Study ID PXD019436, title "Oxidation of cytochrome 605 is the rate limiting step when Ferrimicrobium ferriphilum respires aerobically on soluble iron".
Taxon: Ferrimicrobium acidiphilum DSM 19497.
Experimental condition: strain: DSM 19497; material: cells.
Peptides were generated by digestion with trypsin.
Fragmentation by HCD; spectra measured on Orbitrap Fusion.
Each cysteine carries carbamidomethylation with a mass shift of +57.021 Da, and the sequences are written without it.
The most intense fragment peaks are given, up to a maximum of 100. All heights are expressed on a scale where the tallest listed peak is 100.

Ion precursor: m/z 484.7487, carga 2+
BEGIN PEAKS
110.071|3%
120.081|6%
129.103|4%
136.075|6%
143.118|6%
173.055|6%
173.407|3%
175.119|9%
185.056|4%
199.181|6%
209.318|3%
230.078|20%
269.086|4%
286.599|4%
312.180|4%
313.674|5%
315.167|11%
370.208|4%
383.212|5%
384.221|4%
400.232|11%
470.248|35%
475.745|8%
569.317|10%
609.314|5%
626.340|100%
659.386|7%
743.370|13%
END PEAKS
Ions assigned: 110.071 is Imm-H, 173.055 is b2+, 175.119 is y1+, 230.078 is b3+, 312.180 is y2+, 313.674 is y6++, 315.167 is int GVSA, 370.208 is y7++, 383.212 is y3+, 470.248 is y4+, 475.745 is p-H2O++, 569.317 is y5+, 609.314 is y6-NH3+, 626.340 is y6+
Interpretation: DGGIGVSAHR, high
Calculated mass: 967.4835 Da
Explained intensity: 74%
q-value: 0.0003
Protein match: Cytochrome aa3 subunit 3 (FEAC_24980, A0A0D8FRA8)
Organism: Ferrimicrobium acidiphilum
Neutral mass: 967.483 Da
Cleavage: one end was not made by the enzyme
Order not shown by the fragments: D1-G2